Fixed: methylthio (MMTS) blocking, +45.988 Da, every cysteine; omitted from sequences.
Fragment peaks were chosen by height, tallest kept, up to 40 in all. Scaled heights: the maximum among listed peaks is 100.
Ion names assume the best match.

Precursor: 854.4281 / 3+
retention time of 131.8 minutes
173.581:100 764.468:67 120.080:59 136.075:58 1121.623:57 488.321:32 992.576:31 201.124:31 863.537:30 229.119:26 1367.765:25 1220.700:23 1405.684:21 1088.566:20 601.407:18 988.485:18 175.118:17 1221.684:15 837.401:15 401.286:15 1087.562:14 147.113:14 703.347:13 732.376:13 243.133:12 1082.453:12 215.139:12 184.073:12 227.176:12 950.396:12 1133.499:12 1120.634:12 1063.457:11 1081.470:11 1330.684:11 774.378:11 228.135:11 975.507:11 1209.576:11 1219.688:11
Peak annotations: y1+ (175.118) | y3+ (401.286) | y4+ (488.321) | y5+ (601.407) | y6+ (764.468) | y7+ (863.537) | y8+ (992.576) | y9+ (1121.623) | y10+ (1220.700) | y11+ (1367.765) | b2+ (229.119) | b8+ (950.396) | a2+ (201.124) | LL internal (227.176) | immonium F (120.080) | immonium Y (136.075)
Plausible peptides: {"DLMQTTEMMLFVEEVYLSLLR": "99%"}
Molecular formula: C114H185N25O35S3
Source protein: Focadhesin (Focad, A2AKG8)
Protein's organism: Mus musculus
Precursor neutral mass: 2560.262 Da

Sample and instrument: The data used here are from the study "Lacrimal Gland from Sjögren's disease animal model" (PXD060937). organism=Mus musculus. Lacrimal glands lysed in 8 M urea buffer, sonicated; 200 µg protein digested with trypsin/Lys-C on S-Trap; nanoLC (C18, 120 min gradient) on Orbitrap Fusion, DDA top-20 HCD, label-free quantitation. Conditions of this sample: material: lacrimal gland; strain: NOR/LtJ (NOD-derived); health: Sjögren's disease model (dry eye); time: 38 weeks of age; extract: urea lysate, S-Trap tryptic digest. The protease used was trypsin. Fragmentation by HCD; spectra measured on Orbitrap Fusion ETD.